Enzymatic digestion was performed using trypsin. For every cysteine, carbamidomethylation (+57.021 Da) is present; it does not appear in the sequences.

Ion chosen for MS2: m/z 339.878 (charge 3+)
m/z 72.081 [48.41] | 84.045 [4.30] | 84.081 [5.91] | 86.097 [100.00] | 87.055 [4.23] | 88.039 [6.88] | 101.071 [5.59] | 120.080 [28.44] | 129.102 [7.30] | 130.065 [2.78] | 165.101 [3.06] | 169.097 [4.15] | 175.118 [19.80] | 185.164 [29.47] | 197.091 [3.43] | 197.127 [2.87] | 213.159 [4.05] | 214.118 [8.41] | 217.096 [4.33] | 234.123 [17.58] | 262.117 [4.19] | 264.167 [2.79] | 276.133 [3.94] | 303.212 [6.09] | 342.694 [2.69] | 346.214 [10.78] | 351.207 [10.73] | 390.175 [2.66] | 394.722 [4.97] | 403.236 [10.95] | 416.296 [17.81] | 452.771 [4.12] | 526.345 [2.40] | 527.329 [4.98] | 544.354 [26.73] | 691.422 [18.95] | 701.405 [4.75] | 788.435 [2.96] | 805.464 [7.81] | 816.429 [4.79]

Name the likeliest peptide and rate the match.
  LVNFQLKR - 99%

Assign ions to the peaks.
L/I immonium (86.097), V immonium (72.081), a2+ (185.164), F immonium (120.080), y4+ (544.354), y1+ (175.118), y5+ (691.422), y3+ (416.296), internal NF-CO (234.123), y6++ (403.236), y5++ (346.214), internal VN (214.118), y6+ (805.464), y2+ (303.212), K-NH3 immonium (84.081), Q immonium (101.071), y4-NH3+ (527.329), y6-NH3++ (394.722), Q-NH3 immonium (84.045), N immonium (87.055), internal NF (262.117), y7++ (452.771), b2+ (213.159), internal FQ (276.133), y6-NH3+ (788.435), y4-NH3++ (264.167), internal NFQ (390.175), y4-H2O+ (526.345)

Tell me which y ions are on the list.
y1, y2, y3, y4, y5, y6 and y7.

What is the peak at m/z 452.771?
Peak at m/z 452.771, assigned y7++: the last 7 residues (VNFQLKR), charge 2+.

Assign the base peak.
m/z 86.097 is labelled L/I immonium, which refers to the immonium ion of leucine or isoleucine.